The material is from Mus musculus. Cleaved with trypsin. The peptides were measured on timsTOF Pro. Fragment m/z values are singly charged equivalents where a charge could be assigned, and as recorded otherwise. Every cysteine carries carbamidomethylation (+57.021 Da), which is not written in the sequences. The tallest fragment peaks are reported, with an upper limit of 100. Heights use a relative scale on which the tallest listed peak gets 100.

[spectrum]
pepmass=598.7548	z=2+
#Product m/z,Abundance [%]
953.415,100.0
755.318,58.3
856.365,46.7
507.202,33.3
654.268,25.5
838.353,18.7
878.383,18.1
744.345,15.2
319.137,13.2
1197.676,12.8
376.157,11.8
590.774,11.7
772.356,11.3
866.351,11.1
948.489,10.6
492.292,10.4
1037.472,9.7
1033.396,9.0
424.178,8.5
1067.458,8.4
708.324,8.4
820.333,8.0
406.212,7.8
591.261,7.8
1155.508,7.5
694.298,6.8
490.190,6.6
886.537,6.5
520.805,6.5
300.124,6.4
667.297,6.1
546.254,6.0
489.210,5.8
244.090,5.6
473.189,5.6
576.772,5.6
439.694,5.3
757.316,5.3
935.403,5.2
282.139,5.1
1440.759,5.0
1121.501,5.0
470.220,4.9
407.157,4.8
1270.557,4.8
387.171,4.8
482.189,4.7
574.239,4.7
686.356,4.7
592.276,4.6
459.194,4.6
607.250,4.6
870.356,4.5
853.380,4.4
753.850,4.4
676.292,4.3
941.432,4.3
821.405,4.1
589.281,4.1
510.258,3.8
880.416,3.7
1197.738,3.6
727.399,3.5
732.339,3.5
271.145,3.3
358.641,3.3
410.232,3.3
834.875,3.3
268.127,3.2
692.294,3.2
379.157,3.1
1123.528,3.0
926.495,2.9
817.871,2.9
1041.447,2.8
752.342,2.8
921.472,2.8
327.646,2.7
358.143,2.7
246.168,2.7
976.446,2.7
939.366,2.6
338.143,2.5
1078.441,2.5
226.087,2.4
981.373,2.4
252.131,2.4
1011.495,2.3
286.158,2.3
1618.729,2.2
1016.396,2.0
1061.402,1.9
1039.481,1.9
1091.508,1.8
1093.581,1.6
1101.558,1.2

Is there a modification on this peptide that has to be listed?
Negative.

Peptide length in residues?
10 residues in total.

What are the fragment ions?
- y2 +HY, 319.14
- y3 +G, 376.16
- y4 +M, 507.20
- y5 +F, 654.27
- y6 +T, 755.32
- y7 +T, 856.37
- y8 +P, 953.42
- y9 +N, 1067.46
- b2 +EN, 244.09
- b8, 878.38
- y7-18, 838.35
- y8-18, 935.40
- b4-18, 424.18

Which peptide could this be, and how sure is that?
ENPTTFMGHY
Certainty: very strong